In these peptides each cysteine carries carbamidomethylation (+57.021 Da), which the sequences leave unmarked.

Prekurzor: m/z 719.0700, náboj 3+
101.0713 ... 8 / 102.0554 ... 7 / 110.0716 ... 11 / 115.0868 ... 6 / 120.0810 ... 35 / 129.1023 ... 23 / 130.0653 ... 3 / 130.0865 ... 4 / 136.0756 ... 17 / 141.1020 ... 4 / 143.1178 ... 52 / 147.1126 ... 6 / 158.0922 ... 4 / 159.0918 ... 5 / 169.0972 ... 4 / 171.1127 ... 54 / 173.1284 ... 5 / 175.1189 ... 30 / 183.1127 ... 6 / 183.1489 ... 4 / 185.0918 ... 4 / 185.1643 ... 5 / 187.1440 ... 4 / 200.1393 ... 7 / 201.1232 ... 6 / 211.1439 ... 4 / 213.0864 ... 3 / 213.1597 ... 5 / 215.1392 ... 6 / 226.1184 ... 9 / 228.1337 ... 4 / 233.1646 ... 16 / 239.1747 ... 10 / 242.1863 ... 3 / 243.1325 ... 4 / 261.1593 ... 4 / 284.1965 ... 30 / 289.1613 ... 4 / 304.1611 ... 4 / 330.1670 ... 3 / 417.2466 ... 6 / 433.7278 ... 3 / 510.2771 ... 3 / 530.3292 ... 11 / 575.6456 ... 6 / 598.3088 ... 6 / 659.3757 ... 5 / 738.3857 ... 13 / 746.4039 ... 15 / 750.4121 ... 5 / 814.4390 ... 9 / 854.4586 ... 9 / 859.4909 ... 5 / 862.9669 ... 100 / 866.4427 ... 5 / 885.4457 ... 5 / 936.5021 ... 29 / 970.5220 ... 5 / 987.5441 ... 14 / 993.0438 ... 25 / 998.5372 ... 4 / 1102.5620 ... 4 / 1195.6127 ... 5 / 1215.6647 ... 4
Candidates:
1) AVLFPQQRLDQLSEIIER (prob. 99%)
Mods: none | Calculated monoisotopic mass: 2154.1797 Da | Bond coverage: 14 of 17 | From protein: Helicase SRCAP (SRCAP, Q6ZRS2) | Species: Homo sapiens
Peak identities:
862.9669: y14(2+)
171.1127: b2
143.1178: a2
120.0810: F immonium
284.1965: b3
175.1189: y1
936.5021: y15(2+)
993.0438: y16(2+)
233.1646: int LF-CO
746.4039: y6
987.5441: y8
738.3857: int PQQRLD
530.3292: y4
854.4586: y14-NH3(2+)
226.1184: int PQ
814.4390: y13(2+)
101.0713: Q immonium
102.0554: E immonium
215.1392: int EI-CO
183.1127: int LS-H2O
201.1232: int LS
417.2466: y3
173.1284: int LS-CO
750.4121: y12(2+)
859.4909: y7
659.3757: y5
185.1643: int VL-CO
213.1597: int VL
970.5220: y8-NH3
261.1593: int LF
243.1325: int EI
1215.6647: y10
158.0922: y1-NH3
304.1611: y2
510.2771: int PQQR
330.1670: int LSE

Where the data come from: The biological material was derived from Homo sapiens. Sample conditions: material: peripheral blood mononuclear cells; treatment: untreated control; extract: nuclear proteins; method: Q Exactive LC-MS/MS. Proteins were digested with trypsin. Precursors were fragmented using HCD.